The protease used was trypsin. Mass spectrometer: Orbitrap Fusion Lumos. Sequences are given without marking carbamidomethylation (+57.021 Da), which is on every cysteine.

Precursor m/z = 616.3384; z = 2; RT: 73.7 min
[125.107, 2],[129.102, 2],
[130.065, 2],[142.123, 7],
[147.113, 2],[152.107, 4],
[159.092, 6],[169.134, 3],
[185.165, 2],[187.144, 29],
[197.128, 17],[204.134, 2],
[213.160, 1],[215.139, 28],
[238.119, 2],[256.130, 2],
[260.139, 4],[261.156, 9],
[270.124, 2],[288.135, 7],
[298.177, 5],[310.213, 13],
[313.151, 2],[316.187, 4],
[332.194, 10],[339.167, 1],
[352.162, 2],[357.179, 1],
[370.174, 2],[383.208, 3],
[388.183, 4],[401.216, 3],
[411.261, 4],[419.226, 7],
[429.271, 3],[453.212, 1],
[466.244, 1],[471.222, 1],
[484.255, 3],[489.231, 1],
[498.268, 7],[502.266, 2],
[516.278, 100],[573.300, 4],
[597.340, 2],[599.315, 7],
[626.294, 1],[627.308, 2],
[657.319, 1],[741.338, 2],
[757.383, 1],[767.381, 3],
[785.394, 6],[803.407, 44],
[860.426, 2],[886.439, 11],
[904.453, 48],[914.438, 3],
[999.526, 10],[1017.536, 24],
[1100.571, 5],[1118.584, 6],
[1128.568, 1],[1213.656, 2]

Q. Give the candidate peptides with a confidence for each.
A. LTLTWTPSAGGK
Posterior probability: 99%

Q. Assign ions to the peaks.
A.
147.113: y1
204.134: y2
261.156: y3
332.194: y4
419.226: y5
516.278: y6
803.407: y8
904.453: y9
1017.536: y10
1118.584: y11
215.139: b2
429.271: b4
129.102: y1-18
401.216: y5-18
498.268: y6-18
599.315: y7-18
785.394: y8-18
886.439: y9-18
999.526: y10-18
1100.571: y11-18
197.128: b2-18
310.213: b3-18
411.261: b4-18
597.340: b5-18
187.144: a2
238.119: internal PSA-18
256.130: internal PSA
260.139: internal TW-28
270.124: internal TW-18
288.135: internal TW
298.177: internal TLT-18
313.151: internal PSAG
316.187: internal TLT
357.179: internal TPSA
370.174: internal PSAGG
502.266: internal TLTW
159.092: Imm-W

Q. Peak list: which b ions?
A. b2 and b4.

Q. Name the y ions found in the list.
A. y1, y2, y3, y4, y5, y6, y8, y9, y10 and y11.

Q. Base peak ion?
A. The signal at m/z 516.278 corresponds to y6, namely the last 6 residues (PSAGGK), charge 1+.

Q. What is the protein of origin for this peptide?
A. Isocitrate dehydrogenase [NADP] (g.34857, A0A1B6GLY1, Cuerna arida), residues 151 to 162.